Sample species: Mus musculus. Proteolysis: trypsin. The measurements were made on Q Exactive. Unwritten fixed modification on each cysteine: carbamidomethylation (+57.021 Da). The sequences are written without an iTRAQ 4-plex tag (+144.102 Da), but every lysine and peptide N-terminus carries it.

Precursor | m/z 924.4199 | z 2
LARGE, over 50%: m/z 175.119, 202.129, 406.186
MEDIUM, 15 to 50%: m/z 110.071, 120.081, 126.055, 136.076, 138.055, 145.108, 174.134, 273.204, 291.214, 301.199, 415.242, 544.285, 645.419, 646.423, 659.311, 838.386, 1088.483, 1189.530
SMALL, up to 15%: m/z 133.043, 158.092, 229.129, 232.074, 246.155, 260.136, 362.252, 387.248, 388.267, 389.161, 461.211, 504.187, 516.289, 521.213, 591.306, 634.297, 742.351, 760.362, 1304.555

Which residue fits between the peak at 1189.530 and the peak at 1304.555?
The gap equals 115.025 and corresponds to aspartate (D), which has a residue mass of 115.027.

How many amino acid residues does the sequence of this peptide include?
15 amino acid residues.

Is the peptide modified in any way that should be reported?
No, nothing to report.

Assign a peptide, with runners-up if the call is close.
GVNEDTYSGFLDCAR
Confidence in the match: very high

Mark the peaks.
y1 +R = 175.119, y2 +A = 246.155, y3 +C = 406.186, y4 +D = 521.213, y5 +L = 634.297, y7 +GF = 838.386, y9 +YS = 1088.483, y10 +T = 1189.530, y11 +D = 1304.555, b1 +G = 202.129, b2 +V = 301.199, b3 +N = 415.242, b4 +E = 544.285, b5 +D = 659.311, b6 +T = 760.362, y1-NH3 = 158.092, y2-NH3 = 229.129, y3-NH3 = 389.161, y4-NH3 = 504.187, b6-H2O = 742.351, a1 = 174.134, a2 = 273.204, a3 = 387.248, a4 = 516.289, internal CA = 232.074, immonium F = 120.081, immonium C(cam) = 133.043, immonium Y = 136.076, whole tag = 145.108